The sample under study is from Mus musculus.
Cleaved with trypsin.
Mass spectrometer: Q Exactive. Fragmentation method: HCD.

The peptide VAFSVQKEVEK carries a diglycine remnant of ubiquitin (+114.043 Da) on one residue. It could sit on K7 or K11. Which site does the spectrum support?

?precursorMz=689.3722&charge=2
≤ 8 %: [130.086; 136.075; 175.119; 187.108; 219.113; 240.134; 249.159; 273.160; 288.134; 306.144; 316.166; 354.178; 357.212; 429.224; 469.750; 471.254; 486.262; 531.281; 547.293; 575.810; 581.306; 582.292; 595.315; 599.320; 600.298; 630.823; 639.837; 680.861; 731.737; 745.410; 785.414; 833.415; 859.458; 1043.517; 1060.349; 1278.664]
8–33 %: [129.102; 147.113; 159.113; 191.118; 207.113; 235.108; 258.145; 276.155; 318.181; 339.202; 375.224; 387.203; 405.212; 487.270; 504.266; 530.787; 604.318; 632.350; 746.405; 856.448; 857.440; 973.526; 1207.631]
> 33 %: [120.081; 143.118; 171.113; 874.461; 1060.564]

The assignment to K7 agrees with y1 at 147.113, y3 at 375.224 and y4 at 504.266, while the assignment to K11 does not. The modification resides on K7; written in full, VAFSVQK[+114.0429]EVEK.

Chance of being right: 99%
What each peak is: 147.113 is y1; 276.155 is y2; 375.224 is y3; 504.266 is y4; 746.405 is y5; 973.526 is y7; 487.270 is y7^2; 1060.564 is y8; 530.787 is y8^2; 1207.631 is y9; 604.318 is y9^2; 1278.664 is y10; 639.837 is y10^2; 171.113 is b2; 318.181 is b3; 405.212 is b4; 129.102 is y1-H2O; 130.086 is y1-NH3; 258.145 is y2-H2O; 357.212 is y3-H2O; 856.448 is y6-H2O; 595.315 is y9-H2O^2; 387.203 is b4-H2O; 429.224 is b7-NH3^2; 143.118 is a2; 680.861 is p-NH3^2; 159.113 is int(SV-CO); 187.108 is int(SV); 191.118 is int(AF-CO); 207.113 is int(FS-CO); 219.113 is int(AF); 235.108 is int(FS); 288.134 is int(AFS-H2O); 306.144 is int(AFS); 471.254 is int(K[+114.0429]EV); 600.298 is int(K[+114.0429]EVE); 120.081 is imm. F